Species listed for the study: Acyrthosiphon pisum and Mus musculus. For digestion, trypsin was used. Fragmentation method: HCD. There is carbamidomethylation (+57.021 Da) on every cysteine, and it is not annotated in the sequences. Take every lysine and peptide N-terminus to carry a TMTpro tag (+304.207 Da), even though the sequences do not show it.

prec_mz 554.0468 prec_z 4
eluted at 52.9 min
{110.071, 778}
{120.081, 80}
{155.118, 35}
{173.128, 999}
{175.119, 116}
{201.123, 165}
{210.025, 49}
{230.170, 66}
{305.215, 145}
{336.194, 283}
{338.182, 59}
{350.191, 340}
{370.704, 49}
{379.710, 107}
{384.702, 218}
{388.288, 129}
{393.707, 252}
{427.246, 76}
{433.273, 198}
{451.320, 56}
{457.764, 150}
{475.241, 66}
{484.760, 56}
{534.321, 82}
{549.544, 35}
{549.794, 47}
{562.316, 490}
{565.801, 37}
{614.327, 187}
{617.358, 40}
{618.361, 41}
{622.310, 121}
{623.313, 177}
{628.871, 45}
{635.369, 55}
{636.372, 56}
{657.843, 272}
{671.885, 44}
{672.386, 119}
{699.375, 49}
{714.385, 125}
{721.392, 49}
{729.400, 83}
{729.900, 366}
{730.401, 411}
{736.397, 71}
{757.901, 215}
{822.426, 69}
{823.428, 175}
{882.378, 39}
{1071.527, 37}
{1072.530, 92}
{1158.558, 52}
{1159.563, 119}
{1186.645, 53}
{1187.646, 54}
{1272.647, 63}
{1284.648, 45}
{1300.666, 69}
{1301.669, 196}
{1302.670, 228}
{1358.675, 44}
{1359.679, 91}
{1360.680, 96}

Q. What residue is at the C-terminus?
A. Lysine, written K.

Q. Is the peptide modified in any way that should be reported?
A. The answer is no.

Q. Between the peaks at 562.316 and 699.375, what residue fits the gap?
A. Gap: 137.059 | Match: histidine (H) | Residue mass: 137.059

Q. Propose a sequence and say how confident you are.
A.
* QEHSISPTDFCRK: 99%

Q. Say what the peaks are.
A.
- immonium H, 110.071
- immonium F, 120.081
- cleaved tag, 305.215
- internal-HSI, 338.182
- b3(2+), 350.191
- b4-H2O(2+), 384.702
- b4(2+), 393.707
- b1, 433.273
- y1, 451.320
- y4(2+), 457.764
- b6-H2O(2+), 484.760
- a2, 534.321
- p-H2O(4+), 549.544
- p-NH3(4+), 549.794
- b2, 562.316
- y6(2+), 565.801
- y7(2+), 614.327
- y8(2+), 657.843
- b3, 699.375
- y9(2+), 714.385
- y10(2+), 757.901

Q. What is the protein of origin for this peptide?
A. Mitochondrial Rho GTPase 1 (Rhot1, Q8BG51, Mus musculus), residues 549 to 561.

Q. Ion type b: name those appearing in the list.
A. b1, b2, b3 and b4.

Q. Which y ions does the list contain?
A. y1, y4, y6, y7, y8, y9 and y10.